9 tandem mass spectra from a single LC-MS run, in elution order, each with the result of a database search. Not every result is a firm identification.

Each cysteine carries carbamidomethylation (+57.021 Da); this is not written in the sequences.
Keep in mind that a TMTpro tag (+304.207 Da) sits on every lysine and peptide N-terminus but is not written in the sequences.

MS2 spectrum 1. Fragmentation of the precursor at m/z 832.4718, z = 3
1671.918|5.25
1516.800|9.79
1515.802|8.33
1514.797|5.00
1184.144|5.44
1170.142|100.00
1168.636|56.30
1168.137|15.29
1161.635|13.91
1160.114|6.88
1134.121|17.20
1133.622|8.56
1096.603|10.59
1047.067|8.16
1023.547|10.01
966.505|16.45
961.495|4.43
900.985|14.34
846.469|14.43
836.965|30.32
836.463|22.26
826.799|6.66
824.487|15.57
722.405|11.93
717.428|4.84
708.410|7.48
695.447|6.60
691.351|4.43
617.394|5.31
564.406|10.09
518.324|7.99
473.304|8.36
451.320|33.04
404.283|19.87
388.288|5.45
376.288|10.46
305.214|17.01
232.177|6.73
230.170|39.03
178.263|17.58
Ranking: {"VNVKNEEIDEMIK, carrying a sodium ion in place of a proton (+21.982 Da) at an undetermined site": 0.90}
Protein's organism: Mus musculus
Labelled peaks: 305.214 cleaved tag, 376.288 a1, 404.283 b1, 451.320 y1, 518.324 b2, 564.406 y2, 617.394 b3, 695.447 y3, 722.405 b7++, 824.487 y4, 826.799 p-NH3+++, 836.463 b9++, 836.965 b9++ M+1, 900.985 b10++, 966.505 b11++, 1671.918 b9

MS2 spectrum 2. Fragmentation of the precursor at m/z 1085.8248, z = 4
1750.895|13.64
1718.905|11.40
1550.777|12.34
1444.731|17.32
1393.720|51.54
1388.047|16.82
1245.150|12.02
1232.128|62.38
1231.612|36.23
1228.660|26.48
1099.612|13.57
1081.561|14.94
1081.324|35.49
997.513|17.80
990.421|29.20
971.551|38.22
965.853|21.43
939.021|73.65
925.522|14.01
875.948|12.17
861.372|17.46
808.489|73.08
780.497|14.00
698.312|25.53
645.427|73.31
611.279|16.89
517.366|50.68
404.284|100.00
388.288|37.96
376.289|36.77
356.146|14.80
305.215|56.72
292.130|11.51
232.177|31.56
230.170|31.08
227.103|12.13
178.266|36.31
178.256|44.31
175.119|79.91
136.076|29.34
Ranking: {"VLQYYQESEKPEELGSVTVQKEYSSSFDR as its M+2 isotope": 0.99}
Molecular formula: C175[13C]21H304N40[15N]6O63
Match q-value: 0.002
Protein's organism: Mus musculus
Labelled peaks: 136.076 immonium Y, 175.119 y1, 227.103 int PE, 292.130 int QY, 305.215 cleaved tag, 356.146 int PEE, 376.289 a1, 404.284 b1, 517.366 b2, 611.279 y5, 645.427 b3, 698.312 y6, 780.497 a4, 808.489 b4, 861.372 y7, 875.948 y12++, 939.021 b10++, 971.551 b5, 990.421 y8, 997.513 y15++, 1099.612 b6, 1228.660 b7, 1231.612 y19++, 1245.150 b16++, 1444.731 b9, 1550.777 y10, 1750.895 y12

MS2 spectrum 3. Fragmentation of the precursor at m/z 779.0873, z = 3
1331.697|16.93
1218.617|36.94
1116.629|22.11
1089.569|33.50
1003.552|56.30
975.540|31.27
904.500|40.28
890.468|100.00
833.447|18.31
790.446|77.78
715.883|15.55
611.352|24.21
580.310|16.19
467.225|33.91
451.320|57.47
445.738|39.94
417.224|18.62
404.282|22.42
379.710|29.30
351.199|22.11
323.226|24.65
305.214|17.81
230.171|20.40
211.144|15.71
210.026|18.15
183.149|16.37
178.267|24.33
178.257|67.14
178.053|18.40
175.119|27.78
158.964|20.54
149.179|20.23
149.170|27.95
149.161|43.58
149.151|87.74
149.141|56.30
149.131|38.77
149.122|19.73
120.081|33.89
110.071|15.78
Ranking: {"VGGGGSGGGLLENANPLIYER as its M+1 isotope": 0.99}
Molecular formula: C95[13C]7H165N27[15N]2O33
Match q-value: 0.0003
Protein's organism: Mus musculus
Labelled peaks: 175.119 y1, 183.149 int PL-CO, 211.144 int PL, 305.214 cleaved tag, 404.282 b1, 467.225 y3, 580.310 y4, 790.446 y6, 833.447 b8, 890.468 b9, 904.500 y7, 975.540 y8, 1003.552 b10, 1089.569 y9, 1116.629 b11, 1218.617 y10, 1331.697 y11

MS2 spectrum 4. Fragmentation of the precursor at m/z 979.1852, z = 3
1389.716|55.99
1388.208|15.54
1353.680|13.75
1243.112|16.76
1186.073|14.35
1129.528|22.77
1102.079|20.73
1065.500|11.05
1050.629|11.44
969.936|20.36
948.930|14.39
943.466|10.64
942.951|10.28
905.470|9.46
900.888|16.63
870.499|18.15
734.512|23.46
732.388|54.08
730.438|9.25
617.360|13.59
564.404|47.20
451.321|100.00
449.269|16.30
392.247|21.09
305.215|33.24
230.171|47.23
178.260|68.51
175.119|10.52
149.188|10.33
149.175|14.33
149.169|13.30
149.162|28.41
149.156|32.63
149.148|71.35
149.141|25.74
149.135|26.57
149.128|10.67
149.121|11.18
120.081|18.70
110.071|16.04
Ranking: {"SGPADSFNDRVFASEMNAGIIK as its M+1 isotope": 0.99}
Molecular formula: C116[13C]14H206N30[15N]4O40S
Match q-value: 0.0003
Protein's organism: Mus musculus
Labelled peaks: 120.081 immonium F, 305.215 cleaved tag, 392.247 b1, 449.269 b2, 451.321 y1, 564.404 y2, 617.360 b4, 732.388 b5, 734.512 y4, 870.499 y13++, 942.951 b15++, 1050.629 y7, 1065.500 b17++, 1102.079 y17++, 1129.528 b19++, 1186.073 b20++

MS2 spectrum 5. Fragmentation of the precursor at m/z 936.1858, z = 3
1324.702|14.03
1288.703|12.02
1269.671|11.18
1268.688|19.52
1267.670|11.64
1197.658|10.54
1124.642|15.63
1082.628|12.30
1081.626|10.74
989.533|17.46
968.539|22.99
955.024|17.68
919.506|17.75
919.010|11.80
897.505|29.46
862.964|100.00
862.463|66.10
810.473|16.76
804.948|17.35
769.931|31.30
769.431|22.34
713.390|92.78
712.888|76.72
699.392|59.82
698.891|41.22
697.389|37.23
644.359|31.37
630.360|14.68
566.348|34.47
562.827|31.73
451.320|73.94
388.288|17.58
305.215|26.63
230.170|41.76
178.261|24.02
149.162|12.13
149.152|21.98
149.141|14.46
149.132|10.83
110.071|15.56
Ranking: {"EKEEYHLADLASLMDK as its M+2 isotope": 0.99}
Molecular formula: C106[13C]21H205N23[15N]6O38S
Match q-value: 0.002
Protein's organism: Mus musculus
Labelled peaks: 110.071 immonium H, 305.215 cleaved tag, 451.320 y1, 562.827 b4++, 566.348 y2, 644.359 b5++, 697.389 y3, 712.888 b6++, 713.390 b6++ M+1, 769.431 b7++, 769.931 b7++ M+1, 804.948 b8++, 810.473 y4, 862.463 b9++, 862.964 b9++ M+1, 897.505 y5, 919.010 b10++, 919.506 b10++ M+1, 968.539 y6, 989.533 b12-NH3++, 1081.626 y7, 1082.628 y7 M+1, 1124.642 b4

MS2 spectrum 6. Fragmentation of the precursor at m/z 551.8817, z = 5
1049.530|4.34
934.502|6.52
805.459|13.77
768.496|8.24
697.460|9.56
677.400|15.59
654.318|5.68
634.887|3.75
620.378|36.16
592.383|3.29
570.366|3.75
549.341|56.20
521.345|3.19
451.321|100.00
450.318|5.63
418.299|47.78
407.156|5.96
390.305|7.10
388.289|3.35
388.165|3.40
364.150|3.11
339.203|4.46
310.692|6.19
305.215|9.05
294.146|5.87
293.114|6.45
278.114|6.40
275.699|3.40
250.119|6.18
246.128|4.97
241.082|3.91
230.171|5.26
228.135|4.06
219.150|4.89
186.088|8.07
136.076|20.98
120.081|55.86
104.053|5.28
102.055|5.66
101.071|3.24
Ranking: {"LMAGQEDSNGCINYEAFVK as its M+1 isotope": 0.95}
Molecular formula: C107[13C]14H190N26[15N]4O38S2
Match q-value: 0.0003
Protein's organism: Mus musculus
Labelled peaks: 101.071 immonium Q, 102.055 immonium E, 104.053 immonium M, 120.081 immonium F, 136.076 immonium Y, 186.088 int GQ, 228.135 int IN, 250.119 int NY-CO, 275.699 y2++, 278.114 int NY, 293.114 int YE, 305.215 cleaved tag, 364.150 int YEA, 388.165 int CIN, 390.305 a1, 407.156 int NYE, 418.299 b1, 451.321 y1, 521.345 a2, 549.341 b2, 592.383 a3, 620.378 b3, 677.400 b4, 697.460 y3, 768.496 y4, 805.459 b5, 934.502 b6, 1049.530 b7

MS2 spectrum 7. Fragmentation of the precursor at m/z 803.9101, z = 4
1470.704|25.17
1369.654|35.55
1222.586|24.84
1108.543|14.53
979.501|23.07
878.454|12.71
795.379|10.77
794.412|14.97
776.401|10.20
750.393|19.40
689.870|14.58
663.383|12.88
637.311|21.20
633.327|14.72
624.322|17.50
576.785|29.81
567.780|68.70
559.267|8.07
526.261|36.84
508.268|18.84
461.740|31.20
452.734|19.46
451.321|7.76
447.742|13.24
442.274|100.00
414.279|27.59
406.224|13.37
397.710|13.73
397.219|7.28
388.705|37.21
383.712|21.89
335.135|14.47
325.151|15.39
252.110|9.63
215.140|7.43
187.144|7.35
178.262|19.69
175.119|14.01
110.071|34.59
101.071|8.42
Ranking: {"HPN[-17.0265]GTQETILLNHTFNETQIEWFR": 0.70}
Labelled peaks: 101.071 immonium Q, 110.071 immonium H, 175.119 y1, 187.144 int TI-CO, 215.140 int TI, 252.110 int NH, 388.705 b5-H2O++, 397.710 b5++, 414.279 a1, 442.274 b1, 452.734 b6-H2O++, 461.740 b6++, 508.268 y3, 526.261 b7++, 567.780 b8-H2O++, 576.785 b8++, 624.322 b9-H2O++, 633.327 b9++, 637.311 y4, 689.870 b10++, 750.393 y5, 776.401 b5-H2O, 794.412 b5, 795.379 y12-H2O++, 878.454 y6, 979.501 y7, 1108.543 y8, 1222.586 y9, 1369.654 y10, 1470.704 y11

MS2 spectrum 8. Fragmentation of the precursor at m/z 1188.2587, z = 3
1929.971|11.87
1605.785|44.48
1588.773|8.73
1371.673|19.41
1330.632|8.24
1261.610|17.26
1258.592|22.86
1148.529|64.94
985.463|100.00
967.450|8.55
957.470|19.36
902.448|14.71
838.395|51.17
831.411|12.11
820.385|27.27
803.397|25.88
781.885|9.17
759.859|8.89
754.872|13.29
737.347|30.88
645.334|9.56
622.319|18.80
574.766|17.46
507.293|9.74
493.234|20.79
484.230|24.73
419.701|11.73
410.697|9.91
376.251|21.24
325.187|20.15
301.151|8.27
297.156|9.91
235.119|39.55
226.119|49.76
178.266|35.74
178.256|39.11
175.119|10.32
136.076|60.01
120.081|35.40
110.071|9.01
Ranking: {"AMDDTFYLSNVAPQVPHLNQNAWNNLER as its M+1 isotope": 0.98}
Molecular formula: C151[13C]7H238N42[15N]2O48S
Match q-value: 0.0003
Protein's organism: Mus musculus
Labelled peaks: 110.071 immonium H, 120.081 immonium F, 136.076 immonium Y, 175.119 y1, 226.119 int PQ, 235.119 int PH, 297.156 int APQ, 301.151 int SNV, 325.187 int PQV, 376.251 b1, 507.293 b2, 622.319 b3, 645.334 y5, 737.347 b4, 754.872 y12++, 803.397 y13++, 820.385 b5-H2O, 831.411 y6, 838.395 b5, 902.448 y7, 957.470 a6, 967.450 b6-H2O, 985.463 b6, 1148.529 b7, 1258.592 y10, 1261.610 b8, 1371.673 y11, 1588.773 y13-NH3, 1605.785 y13, 1929.971 y16

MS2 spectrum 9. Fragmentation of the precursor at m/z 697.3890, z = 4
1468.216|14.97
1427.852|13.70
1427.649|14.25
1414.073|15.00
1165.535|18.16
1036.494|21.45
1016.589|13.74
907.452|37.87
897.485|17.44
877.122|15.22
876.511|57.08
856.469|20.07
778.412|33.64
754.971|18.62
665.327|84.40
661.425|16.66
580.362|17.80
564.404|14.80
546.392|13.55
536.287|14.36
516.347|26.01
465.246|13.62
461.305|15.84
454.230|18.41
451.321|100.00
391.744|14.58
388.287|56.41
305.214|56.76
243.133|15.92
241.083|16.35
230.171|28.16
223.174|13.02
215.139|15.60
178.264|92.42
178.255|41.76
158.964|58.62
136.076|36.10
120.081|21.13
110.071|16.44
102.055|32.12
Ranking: {"CAELEEELKTVTNN[-17.0265]LK": 0.60, "CAELEEELKTVTN[-17.0265]NLK": 0.15}
Labelled peaks (top candidate): 102.055 immonium E, 305.214 cleaved tag, 451.321 y1, 465.246 b1, 536.287 b2, 546.392 y2-H2O, 564.404 y2, 661.425 y3, 665.327 b3, 754.971 y8++, 778.412 b4, 876.511 y5, 897.485 b10-H2O++, 907.452 b5, 1036.494 b6, 1165.535 b7

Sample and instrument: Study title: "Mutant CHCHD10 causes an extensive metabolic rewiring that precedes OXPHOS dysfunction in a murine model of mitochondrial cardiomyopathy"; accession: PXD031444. The sample comes from Mus musculus. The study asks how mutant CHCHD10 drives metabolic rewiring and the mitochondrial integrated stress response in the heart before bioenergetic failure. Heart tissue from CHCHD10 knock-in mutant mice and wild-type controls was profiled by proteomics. The sample: material: heart. Digest: trypsin. Spectra were recorded on Orbitrap Fusion Lumos using HCD fragmentation.